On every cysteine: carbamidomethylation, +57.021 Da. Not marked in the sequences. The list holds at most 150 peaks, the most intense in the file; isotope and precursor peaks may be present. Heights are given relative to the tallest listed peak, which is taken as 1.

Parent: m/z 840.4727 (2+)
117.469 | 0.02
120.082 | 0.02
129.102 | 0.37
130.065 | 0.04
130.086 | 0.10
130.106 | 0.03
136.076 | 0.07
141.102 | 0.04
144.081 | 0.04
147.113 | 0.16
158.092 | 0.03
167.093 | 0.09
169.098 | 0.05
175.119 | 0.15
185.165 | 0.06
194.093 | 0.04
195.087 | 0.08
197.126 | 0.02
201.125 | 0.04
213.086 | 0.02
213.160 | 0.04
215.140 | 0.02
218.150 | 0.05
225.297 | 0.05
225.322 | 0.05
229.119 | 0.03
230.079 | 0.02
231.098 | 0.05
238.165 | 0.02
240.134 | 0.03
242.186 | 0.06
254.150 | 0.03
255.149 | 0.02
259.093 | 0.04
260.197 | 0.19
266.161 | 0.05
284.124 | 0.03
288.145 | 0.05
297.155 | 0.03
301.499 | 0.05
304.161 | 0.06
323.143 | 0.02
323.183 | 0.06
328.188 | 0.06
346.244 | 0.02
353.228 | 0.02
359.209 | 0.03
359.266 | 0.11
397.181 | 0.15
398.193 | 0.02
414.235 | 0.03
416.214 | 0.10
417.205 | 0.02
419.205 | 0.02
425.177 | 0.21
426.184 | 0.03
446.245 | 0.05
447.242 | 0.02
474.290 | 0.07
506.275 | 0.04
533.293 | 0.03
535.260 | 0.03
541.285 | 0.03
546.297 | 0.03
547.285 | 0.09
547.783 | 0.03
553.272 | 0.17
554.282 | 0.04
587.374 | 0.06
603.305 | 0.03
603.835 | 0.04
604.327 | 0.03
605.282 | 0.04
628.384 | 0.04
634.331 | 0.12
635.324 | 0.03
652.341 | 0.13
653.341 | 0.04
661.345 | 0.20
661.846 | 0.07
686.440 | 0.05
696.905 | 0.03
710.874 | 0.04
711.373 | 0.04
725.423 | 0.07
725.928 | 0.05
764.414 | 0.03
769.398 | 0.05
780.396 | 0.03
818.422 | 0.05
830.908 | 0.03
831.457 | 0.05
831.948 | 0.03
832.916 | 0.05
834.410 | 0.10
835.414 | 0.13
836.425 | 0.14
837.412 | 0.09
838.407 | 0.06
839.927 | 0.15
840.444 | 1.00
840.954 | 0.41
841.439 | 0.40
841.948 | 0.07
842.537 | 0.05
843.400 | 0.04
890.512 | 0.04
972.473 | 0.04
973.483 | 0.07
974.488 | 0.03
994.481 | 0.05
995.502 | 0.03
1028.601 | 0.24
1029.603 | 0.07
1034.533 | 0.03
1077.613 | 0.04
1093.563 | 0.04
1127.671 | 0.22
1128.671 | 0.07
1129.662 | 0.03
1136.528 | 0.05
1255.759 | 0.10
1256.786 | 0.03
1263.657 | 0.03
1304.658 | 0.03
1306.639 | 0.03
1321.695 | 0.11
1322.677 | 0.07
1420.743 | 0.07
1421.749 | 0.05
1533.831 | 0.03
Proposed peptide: TEGHKVGEGVVLDVLK 99%
Monoisotopic mass: 1678.9254 Da | Precursor mass error: +3.2 ppm | Explained intensity: 48% | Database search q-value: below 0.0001 | Protein match: Isoprenyl transferase (OGH68_11390, A0ABY6I7S5) | Location: 57-72
Peak assignments: 147.11 = y(1) | 260.20 = y(2) | 359.27 = y(3) | 474.29 = y(4) | 587.37 = y(5) | 686.44 = y(6) | 842.54 = y(8) | 1028.60 = y(10) | 1127.67 = y(11) | 1255.76 = y(12) | 628.38 = y(12)++ | 696.91 = y(13)++ | 725.42 = y(14)++ | 231.10 = b(2) | 425.18 = b(4) | 553.27 = b(5) | 652.34 = b(6) | 994.48 = b(10) | 1093.56 = b(11) | 547.29 = b(11)++ | 603.84 = b(12)++ | 1321.70 = b(13) | 661.35 = b(13)++ | 1420.74 = b(14) | 710.87 = b(14)++ | 1533.83 = b(15) | 129.10 = y(1)-H2O | 130.09 = y(1)-NH3 | 242.19 = y(2)-H2O | 213.09 = b(2)-H2O | 535.26 = b(5)-H2O | 634.33 = b(6)-H2O | 635.32 = b(6)-NH3 | 1304.66 = b(13)-NH3 | 397.18 = a(4) | 831.46 = prec-H2O++ | 167.09 = internal-GH-CO | 185.17 = internal-VL-CO | 195.09 = internal-GH | 201.13 = internal-LD-CO | 213.16 = internal-VL | 229.12 = internal-LD | 238.17 = internal-HK-CO | 266.16 = internal-HK | 323.18 = internal-GHK | 328.19 = internal-VLD | 414.24 = internal-KVGE | 130.11 = y(1)-H2O isotope | 426.18 = b(4) isotope | 547.78 = b(11)++ isotope | 653.34 = b(6) isotope | 661.85 = b(13)++ isotope | 711.37 = b(14)++ isotope | 725.93 = y(14)++ isotope | 1029.60 = y(10) isotope | 1128.67 = y(11) isotope | 1421.75 = b(14) isotope

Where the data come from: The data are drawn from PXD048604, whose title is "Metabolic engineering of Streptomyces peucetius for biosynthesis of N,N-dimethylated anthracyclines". The biological material was derived from Streptomyces peucetius subsp. caesius. Digested with trypsin. Spectra were acquired by HCD fragmentation; the instrument was Q Exactive HF.